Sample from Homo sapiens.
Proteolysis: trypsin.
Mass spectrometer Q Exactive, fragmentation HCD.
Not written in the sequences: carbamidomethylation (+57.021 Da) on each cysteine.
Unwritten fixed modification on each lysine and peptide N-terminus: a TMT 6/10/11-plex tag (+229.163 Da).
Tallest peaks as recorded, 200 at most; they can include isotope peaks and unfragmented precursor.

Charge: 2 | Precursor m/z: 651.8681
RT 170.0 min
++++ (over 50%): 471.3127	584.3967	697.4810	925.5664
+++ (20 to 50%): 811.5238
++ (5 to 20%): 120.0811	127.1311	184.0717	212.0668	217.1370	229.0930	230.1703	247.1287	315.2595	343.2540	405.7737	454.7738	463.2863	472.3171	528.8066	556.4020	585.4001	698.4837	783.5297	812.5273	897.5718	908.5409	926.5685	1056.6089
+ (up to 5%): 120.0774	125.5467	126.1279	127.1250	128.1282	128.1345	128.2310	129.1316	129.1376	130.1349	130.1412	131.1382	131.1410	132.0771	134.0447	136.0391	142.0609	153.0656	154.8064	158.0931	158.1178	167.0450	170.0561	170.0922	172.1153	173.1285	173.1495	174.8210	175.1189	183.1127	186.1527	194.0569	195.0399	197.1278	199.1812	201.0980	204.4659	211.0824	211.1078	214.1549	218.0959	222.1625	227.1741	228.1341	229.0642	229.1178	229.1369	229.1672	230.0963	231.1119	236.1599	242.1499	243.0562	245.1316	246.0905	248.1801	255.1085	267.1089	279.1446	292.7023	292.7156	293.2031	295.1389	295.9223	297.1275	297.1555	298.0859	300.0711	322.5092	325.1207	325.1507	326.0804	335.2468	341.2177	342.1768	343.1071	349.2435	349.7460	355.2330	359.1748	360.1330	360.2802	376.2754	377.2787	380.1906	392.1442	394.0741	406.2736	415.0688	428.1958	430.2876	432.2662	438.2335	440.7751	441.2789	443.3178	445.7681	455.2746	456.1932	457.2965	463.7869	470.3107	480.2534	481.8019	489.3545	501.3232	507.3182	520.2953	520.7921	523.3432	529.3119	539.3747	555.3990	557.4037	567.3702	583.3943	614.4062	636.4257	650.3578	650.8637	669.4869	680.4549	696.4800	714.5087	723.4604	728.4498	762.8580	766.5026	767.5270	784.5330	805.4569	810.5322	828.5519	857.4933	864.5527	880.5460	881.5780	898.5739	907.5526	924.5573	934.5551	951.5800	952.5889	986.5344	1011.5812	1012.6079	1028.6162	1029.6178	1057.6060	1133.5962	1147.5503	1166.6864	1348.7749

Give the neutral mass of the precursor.
(m/z − 1.00728) × 2 = 1301.722 Da.

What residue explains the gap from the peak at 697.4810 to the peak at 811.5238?
The residue matching the gap of 114.0428 is asparagine (N), residue mass 114.0429.

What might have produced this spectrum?
- IQLINNMLD (99%)

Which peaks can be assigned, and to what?
126.1279: reporter ion, 127.1250: reporter ion, 127.1311: reporter ion, 128.1282: reporter ion, 128.1345: reporter ion, 129.1316: reporter ion, 129.1376: reporter ion, 130.1349: reporter ion, 130.1412: reporter ion, 131.1382: reporter ion, 131.1410: reporter ion, 134.0447: y1, 199.1812: internal-LI-CO, 201.0980: internal-NN-CO, 214.1549: internal-QL-CO, 217.1370: internal-ML-CO, 218.0959: internal-NM-CO, 227.1741: internal-LI, 228.1341: internal-IN, 229.0930: internal-NN, 229.1178: y2-H2O, 230.1703: whole tag, 242.1499: internal-QL, 245.1316: internal-ML, 246.0905: internal-NM, 247.1287: y2, 315.2595: a1, 341.2177: internal-LIN, 342.1768: internal-INN, 343.2540: b1, 355.2330: internal-QLI, 359.1748: internal-NML, 360.1330: internal-NNM, 443.3178: a2, 471.3127: b2, 472.3171: b2 M+1, 556.4020: a3, 557.4037: a3 M+1, 567.3702: b3-NH3, 584.3967: b3, 585.4001: b3 M+1, 669.4869: a4, 680.4549: b4-NH3, 697.4810: b4, 698.4837: b4 M+1, 783.5297: a5, 784.5330: a5 M+1, 811.5238: b5, 812.5273: b5 M+1, 897.5718: a6, 898.5739: a6 M+1, 907.5526: b6-H2O, 908.5409: b6-NH3, 925.5664: b6, 926.5685: b6 M+1, 1028.6162: a7, 1029.6178: a7 M+1, 1056.6089: b7, 1057.6060: b7 M+1

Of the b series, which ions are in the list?
b1, b2, b3, b4, b5, b6 and b7.

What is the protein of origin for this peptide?
Phosphoglycerate kinase 1 (PGK1, P00558), residues 221 to 229.

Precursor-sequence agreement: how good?
We calculate m/z 651.8681, so the error is 0.0 ppm.